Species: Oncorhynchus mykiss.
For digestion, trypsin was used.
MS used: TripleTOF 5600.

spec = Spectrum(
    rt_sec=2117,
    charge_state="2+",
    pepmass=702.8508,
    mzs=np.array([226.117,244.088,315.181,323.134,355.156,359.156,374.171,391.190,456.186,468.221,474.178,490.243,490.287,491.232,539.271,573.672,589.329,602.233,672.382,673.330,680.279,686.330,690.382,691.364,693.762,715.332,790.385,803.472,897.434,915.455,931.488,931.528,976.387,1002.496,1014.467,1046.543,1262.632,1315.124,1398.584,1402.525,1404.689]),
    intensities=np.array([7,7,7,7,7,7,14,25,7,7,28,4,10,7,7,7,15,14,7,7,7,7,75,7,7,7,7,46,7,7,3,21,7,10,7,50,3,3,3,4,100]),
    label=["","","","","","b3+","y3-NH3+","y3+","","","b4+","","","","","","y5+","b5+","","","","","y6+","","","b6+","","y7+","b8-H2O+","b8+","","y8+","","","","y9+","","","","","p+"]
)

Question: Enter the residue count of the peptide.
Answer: It contains 12 residues.

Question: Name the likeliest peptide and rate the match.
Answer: DDKDQLTVVTDR - firm, 99%

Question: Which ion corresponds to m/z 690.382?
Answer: The signal at m/z 690.382 corresponds to y6+, namely the last 6 residues (TVVTDR), charge 1+.

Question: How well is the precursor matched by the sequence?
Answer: From the calculated m/z, 702.8519, an error of -1.6 ppm follows.